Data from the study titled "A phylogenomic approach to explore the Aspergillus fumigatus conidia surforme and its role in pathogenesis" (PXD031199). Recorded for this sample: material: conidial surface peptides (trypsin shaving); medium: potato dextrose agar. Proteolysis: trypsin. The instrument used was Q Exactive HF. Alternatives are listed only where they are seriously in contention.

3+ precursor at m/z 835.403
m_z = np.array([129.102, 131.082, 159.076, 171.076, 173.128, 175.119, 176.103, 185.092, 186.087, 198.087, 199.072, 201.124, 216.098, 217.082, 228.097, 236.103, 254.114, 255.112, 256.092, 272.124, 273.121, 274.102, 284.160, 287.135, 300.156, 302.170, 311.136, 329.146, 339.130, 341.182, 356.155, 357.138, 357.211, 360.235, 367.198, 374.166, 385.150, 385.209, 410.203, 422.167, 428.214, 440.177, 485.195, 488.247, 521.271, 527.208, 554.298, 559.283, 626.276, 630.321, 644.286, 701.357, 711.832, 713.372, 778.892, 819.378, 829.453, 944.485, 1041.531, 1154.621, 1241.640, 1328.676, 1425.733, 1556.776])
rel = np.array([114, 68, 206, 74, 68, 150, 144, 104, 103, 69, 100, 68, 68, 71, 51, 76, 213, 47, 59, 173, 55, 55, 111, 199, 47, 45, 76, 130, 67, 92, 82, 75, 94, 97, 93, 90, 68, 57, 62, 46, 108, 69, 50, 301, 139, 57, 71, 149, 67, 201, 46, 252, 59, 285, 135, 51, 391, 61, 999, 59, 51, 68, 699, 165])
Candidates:
1. TGQSEGSTTVMPSSIPDKAAAPSER, near certain
PTMs: none
Theoretical neutral mass: 2503.1860 Da
Explained intensity: 78%
Bond coverage: 16 of 24
Assigned peaks: y1 = 175.119 | y4 = 488.247 | y5 = 559.283 | y6 = 630.321 | y7 = 701.357 | y8 = 829.453 | y9 = 944.485 | y10 = 1041.531 | y10^2+ = 521.271 | y11 = 1154.621 | y12 = 1241.640 | y13 = 1328.676 | y14 = 1425.733 | y14^2+ = 713.372 | y15 = 1556.776 | y15^2+ = 778.892 | b2 = 159.076 | b3 = 287.135 | b4 = 374.166 | b4-18 = 356.155 | b4-17 = 357.138 | b5-18 = 485.195 | a2 = 131.082 | int TV-28 = 173.128 | int PS = 185.092 | int GQ = 186.087 | int QS-18 = 198.087 | int SE-18 = 199.072 | int TV = 201.124 | int QS = 216.098 | int SE = 217.082 | int PSS-18 = 254.114 | int SEG-18 = 256.092 | int PSS = 272.124 | int GQS = 273.121 | int SEG = 274.102 | int TTV-18 = 284.160 | int TTV = 302.170 | int PDK = 341.182 | int PSSI = 385.209